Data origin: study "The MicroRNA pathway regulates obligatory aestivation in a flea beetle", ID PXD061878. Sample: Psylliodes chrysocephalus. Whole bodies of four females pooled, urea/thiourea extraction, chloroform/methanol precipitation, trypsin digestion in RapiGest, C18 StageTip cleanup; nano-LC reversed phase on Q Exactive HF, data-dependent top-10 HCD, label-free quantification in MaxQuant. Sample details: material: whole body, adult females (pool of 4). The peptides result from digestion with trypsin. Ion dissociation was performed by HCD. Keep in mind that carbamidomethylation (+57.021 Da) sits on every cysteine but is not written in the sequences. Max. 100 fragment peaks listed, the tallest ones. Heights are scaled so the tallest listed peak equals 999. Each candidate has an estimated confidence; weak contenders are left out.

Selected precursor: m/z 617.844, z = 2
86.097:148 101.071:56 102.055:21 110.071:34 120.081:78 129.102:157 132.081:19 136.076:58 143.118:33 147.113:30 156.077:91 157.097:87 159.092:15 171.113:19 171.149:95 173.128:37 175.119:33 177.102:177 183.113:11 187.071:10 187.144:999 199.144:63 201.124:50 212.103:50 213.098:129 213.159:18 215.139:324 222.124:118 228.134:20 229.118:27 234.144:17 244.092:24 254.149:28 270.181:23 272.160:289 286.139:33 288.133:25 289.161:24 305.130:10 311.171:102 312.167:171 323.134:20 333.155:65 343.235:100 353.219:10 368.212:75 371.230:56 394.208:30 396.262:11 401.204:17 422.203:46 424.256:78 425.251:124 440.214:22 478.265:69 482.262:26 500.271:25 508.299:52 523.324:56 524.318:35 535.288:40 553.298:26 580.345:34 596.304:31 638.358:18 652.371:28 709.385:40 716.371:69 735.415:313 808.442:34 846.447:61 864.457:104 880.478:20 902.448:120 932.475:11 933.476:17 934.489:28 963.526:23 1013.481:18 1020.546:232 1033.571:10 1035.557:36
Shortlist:
1. TLGVEPNVIVGH (confidence 0.99)
Mods: none | Calculated mass: 1233.6717 Da | Share of listed intensity explained: 71% | Bonds covered: 10 of 11 | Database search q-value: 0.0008 | Protein: Fatty acid synthase (PSYICH_LOCUS15116, A0A9P0DBQ1) | Protein positions: 583-594 | Cleavage: one end was not made by the enzyme | Stretches of unproven order: T1-L2
Interpreted peaks: [(187.144, "a2"), (215.139, "b2"), (735.415, "y7"), (272.160, "b3"), (1020.546, "y10"), (312.167, "y3"), (129.102, "int GV-CO"), (86.097, "L/I immonium"), (213.098, "y2"), (425.251, "y4"), (864.457, "y8"), (311.171, "y6-NH3++"), (343.235, "a4"), (156.077, "y1"), (157.097, "int GV"), (424.256, "int PNVI"), (368.212, "y7++"), (846.447, "y8-H2O"), (523.324, "int PNVIV"), (371.230, "b4"), (212.103, "int PN"), (201.124, "int VE-CO"), (524.318, "y5"), (110.071, "H immonium"), (580.345, "int PNVIVG"), (286.139, "int GVE"), (143.118, "int LG-CO"), (254.149, "b3-H2O"), (229.118, "int VE"), (482.262, "y9++"), (500.271, "b5"), (270.181, "int LGV"), (963.526, "y9"), (440.214, "int VEPN"), (102.055, "E immonium"), (171.113, "int LG"), (213.159, "int VI"), (638.358, "y6"), (353.219, "b4-H2O")]